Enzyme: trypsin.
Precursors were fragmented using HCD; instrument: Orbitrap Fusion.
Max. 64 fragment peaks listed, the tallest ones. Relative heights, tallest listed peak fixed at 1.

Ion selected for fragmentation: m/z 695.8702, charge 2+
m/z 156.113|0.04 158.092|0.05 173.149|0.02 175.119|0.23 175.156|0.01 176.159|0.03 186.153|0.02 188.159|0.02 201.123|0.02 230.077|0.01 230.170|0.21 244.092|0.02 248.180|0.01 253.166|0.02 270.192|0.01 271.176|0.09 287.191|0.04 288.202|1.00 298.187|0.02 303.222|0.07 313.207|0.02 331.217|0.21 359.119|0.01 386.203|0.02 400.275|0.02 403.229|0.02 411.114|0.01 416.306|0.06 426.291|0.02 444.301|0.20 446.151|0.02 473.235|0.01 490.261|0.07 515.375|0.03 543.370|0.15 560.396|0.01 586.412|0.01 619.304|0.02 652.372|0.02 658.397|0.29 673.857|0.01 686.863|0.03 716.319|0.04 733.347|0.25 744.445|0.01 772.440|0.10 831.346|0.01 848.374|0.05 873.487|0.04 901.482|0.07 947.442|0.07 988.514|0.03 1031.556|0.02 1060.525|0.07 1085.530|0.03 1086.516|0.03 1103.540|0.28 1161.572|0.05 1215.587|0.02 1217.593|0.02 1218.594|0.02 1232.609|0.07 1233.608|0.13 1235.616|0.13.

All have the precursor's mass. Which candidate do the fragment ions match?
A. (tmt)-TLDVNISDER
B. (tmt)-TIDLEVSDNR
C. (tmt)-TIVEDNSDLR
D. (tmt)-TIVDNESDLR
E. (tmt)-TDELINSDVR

D = (tmt)-TIVDNESDLR. Matched b and y ions by option: 9 for A, 5 for B, 13 for C, 17 for D and 3 for E.

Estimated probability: 99%
Marked peaks:
158.092	y1-NH3+
175.119	y1+
230.077	int. DN
230.170	whole tag
244.092	int. NE
270.192	y2-H2O+
271.176	y2-NH3+
288.202	y2+
303.222	a1+
331.217	b1+
359.119	int. DNE
386.203	y3-NH3+
403.229	y3+
416.306	a2+
426.291	b2-H2O+
444.301	b2+
446.151	int. DNES
473.235	y4-NH3+
490.261	y4+
515.375	a3+
543.370	b3+
619.304	y5+
658.397	b4+
686.863	p-H2O++
716.319	y6-NH3+
733.347	y6+
744.445	a5+
772.440	b5+
831.346	y7-NH3+
848.374	y7+
873.487	a6+
901.482	b6+
947.442	y8+
988.514	b7+
1060.525	y9+
1085.530	b8-H2O+
1086.516	b8-NH3+
1103.540	b8+